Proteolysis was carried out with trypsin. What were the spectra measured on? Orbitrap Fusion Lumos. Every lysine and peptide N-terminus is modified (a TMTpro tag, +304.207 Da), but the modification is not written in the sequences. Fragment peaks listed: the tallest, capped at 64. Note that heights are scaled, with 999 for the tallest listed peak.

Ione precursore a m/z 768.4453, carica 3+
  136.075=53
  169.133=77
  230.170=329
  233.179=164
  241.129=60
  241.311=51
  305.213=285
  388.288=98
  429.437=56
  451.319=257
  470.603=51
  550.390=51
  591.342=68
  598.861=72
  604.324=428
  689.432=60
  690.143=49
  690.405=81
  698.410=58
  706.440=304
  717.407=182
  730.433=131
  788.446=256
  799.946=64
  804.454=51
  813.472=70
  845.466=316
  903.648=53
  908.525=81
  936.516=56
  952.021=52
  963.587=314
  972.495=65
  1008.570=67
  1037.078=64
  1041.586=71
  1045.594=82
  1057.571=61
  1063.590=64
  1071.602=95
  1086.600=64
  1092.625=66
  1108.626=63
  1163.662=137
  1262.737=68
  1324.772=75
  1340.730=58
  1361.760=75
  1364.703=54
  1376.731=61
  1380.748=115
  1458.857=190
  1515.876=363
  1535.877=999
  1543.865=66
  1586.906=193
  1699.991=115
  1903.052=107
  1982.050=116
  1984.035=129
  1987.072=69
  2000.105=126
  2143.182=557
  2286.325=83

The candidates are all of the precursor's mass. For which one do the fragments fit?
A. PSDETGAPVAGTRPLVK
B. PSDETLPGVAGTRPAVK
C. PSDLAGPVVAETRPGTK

PSDLAGPVVAETRPGTK, candidate C. Per candidate, the matched b and y ions number 4 for A, 4 for B and 16 for C.

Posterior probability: 0.99
Annotated peaks:
305.213	tag ion
451.319	y1
604.324	b3
706.440	y4
717.407	b4
788.446	b5
845.466	b6
963.587	y6
1041.586	b8
1092.625	y7
1163.662	y8
1262.737	y9
1340.730	b11
1458.857	y11
1515.876	y12
1586.906	y13
1699.991	y14